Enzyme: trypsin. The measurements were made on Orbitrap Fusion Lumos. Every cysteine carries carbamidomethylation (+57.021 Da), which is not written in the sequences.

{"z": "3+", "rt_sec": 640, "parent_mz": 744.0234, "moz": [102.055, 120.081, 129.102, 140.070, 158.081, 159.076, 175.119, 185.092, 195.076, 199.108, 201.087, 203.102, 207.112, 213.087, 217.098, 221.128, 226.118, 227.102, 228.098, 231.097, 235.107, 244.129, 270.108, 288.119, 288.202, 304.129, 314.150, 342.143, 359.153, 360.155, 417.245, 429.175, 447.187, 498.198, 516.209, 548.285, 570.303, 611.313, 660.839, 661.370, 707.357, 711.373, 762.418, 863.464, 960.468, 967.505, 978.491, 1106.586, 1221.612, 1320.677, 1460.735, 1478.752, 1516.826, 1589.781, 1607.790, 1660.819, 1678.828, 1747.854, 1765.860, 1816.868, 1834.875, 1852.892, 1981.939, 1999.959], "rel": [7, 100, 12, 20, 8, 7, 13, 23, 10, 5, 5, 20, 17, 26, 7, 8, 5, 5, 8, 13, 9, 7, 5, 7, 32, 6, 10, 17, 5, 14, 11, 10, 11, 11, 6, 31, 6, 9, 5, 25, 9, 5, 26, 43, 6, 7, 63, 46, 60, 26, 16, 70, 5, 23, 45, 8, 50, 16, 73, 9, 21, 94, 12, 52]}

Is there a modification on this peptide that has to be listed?
No, none to report.

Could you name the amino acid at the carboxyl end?
R = arginine.

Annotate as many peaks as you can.
a1 102.055, immonium F 120.081, int SA 159.076, y1 175.119, int AE 201.087, a2 203.102, int FS-CO 207.112, b2-H2O 213.087, int FS-H2O 217.098, b2 231.097, int FS 235.107, int DK 244.129, int SAE-H2O 270.108, int SAE 288.119, y2 288.202, int DKD 359.153, b3-H2O 360.155, y3 417.245, b4-H2O 447.187, y4 548.285, y10 2+ 611.313, y11 2+ 660.839, y5 661.370, y12 2+ 711.373, y6 762.418, y7 863.464, y8 978.491, y9 1106.586, y10 1221.612, y11 1320.677, y13-H2O 1460.735, y13 1478.752, y14-H2O 1589.781, y14 1607.790, y15-H2O 1660.819, y15 1678.828, y16-H2O 1747.854, y16 1765.860, y17-H2O 1834.875, y17 1852.892, y18-H2O 1981.939, y18 1999.959

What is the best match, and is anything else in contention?
ETFSSAEGTVDKDTTIMELR
Match confidence: 99%
Could also be: -

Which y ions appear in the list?
y1, y2, y3, y4, y5, y6, y7, y8, y9, y10, y11, y12, y13, y14, y15, y16, y17 and y18.